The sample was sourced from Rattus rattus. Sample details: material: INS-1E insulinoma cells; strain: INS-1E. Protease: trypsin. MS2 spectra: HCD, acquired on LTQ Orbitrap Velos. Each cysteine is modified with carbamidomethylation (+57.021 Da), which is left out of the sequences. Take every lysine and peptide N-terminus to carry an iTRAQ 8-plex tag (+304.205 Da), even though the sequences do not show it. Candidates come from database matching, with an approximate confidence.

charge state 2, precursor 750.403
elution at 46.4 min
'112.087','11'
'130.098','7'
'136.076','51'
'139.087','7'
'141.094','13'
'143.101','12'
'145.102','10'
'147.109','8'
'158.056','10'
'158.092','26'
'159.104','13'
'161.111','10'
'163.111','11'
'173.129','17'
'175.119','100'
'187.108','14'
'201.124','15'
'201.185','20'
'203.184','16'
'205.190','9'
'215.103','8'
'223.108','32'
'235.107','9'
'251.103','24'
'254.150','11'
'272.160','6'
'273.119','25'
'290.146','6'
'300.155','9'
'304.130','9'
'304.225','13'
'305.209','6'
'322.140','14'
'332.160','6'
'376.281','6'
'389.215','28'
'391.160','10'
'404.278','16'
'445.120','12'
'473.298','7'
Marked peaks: [(112.087, "imm. R-NH3"), (136.076, "imm. Y"), (158.092, "y1-NH3"), (173.129, "internal SL-CO"), (175.119, "y1"), (187.108, "internal DV-CO"), (201.124, "internal SL"), (215.103, "internal DV"), (223.108, "internal SY-CO"), (235.107, "internal YA"), (251.103, "internal SY"), (254.150, "internal ASL-H2O"), (272.160, "internal ASL"), (273.119, "y2-NH3"), (290.146, "y2"), (300.155, "internal LAD"), (304.130, "internal SYA-H2O"), (305.209, "whole tag"), (322.140, "internal SYA"), (376.281, "a1"), (389.215, "y3"), (404.278, "b1"), (473.298, "b2-H2O")]
Match: VSYASLADVDR - fairly high
Chemical formula: C58[13C]7H106N17[15N]O22
Theoretical neutral mass: 1498.7934 Da
Cleavages seen: 4 of 10
Measured neutral mass: 1498.791 Da